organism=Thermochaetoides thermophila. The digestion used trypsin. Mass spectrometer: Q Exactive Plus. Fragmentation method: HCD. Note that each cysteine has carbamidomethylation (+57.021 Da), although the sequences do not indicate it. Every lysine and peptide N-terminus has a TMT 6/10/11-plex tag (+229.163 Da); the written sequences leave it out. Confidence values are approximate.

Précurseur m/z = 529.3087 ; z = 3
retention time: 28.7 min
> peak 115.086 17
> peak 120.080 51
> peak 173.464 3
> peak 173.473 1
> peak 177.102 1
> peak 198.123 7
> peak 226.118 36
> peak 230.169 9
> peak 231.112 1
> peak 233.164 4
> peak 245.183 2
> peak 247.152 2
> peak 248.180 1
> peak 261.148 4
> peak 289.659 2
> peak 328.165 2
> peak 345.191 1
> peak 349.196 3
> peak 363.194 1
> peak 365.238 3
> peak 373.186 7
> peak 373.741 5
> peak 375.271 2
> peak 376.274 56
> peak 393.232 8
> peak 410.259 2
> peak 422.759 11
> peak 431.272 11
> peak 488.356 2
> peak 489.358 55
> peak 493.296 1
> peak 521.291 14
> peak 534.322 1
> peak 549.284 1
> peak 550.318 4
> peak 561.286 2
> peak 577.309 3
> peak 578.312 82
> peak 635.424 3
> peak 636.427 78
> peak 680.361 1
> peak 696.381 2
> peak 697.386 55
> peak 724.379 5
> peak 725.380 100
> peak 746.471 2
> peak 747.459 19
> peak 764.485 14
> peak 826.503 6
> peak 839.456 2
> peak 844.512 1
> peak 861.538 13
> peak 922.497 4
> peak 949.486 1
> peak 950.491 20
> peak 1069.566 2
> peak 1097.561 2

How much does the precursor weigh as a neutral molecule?
1584.904 Da, which is the difference m/z − 1.00728 multiplied by 3.

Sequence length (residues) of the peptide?
9 amino acid residues.

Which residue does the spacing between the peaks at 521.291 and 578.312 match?
The peaks are 57.021 apart, matching glycine (G) with residue mass 57.021.

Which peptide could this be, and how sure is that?
YQGFPQFIK
Probability: 99%

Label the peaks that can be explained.
imm. F (120.080) | PQ-CO internal (198.123) | PQ internal (226.118) | cleaved tag (230.169) | y2²⁺ (245.183) | a1 (365.238) | FPQ internal (373.186) | y1 (376.274) | b1 (393.232) | y5-NH3²⁺ (422.759) | y5²⁺ (431.272) | y2 (489.358) | a2 (493.296) | b2 (521.291) | a3 (550.318) | b3-NH3 (561.286) | b3 (578.312) | y3 (636.427) | a4 (697.386) | b4 (725.380) | y4-H2O (746.471) | y4-NH3 (747.459) | y4 (764.485) | y5-NH3 (844.512) | y5 (861.538) | a6 (922.497) | b6 (950.491) | a7 (1069.566) | b7 (1097.561)

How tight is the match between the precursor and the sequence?
Computed m/z 529.3096, giving -1.7 ppm error.

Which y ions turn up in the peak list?
y1, y2, y3, y4 and y5.

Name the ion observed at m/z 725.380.
The annotation at m/z 725.380 is b4, which stands for the first 4 residues (YQGF), charge 1+.